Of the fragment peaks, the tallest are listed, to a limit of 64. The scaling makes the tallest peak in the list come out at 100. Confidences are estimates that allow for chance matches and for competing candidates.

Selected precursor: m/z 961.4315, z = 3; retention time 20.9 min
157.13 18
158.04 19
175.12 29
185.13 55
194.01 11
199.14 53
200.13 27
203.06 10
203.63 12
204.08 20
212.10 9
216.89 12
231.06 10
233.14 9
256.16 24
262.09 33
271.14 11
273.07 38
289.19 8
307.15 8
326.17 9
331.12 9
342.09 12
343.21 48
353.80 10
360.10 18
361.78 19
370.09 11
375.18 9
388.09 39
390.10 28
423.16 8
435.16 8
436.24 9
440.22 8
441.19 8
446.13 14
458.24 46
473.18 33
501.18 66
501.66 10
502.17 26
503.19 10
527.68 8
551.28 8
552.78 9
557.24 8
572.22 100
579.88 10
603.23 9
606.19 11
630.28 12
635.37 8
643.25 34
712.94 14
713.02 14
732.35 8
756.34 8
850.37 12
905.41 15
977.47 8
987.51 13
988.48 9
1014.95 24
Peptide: MDDDIAALVVDNGSGMC[+71.0371]KAGFAGDDAPR (prob. 60%) / anything else (prob. 40%)
Observed mass: 2881.273 Da
What each peak is:
* 175.12 = y1
* 343.21 = y3
* 458.24 = y4
* 630.28 = y6
* 905.41 = y9
* 552.78 = y11^2+
* 326.17 = y3-NH3
* 440.22 = y4-H2O
* 441.19 = y4-NH3
* 643.25 = b6-H2O
* 256.16 = internal-IAA

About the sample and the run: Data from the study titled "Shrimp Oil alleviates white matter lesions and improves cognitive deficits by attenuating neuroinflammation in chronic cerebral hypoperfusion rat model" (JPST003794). The sample: organism: Rattus norvegicus; material: brain; group: V. The digest was prepared with trypsin.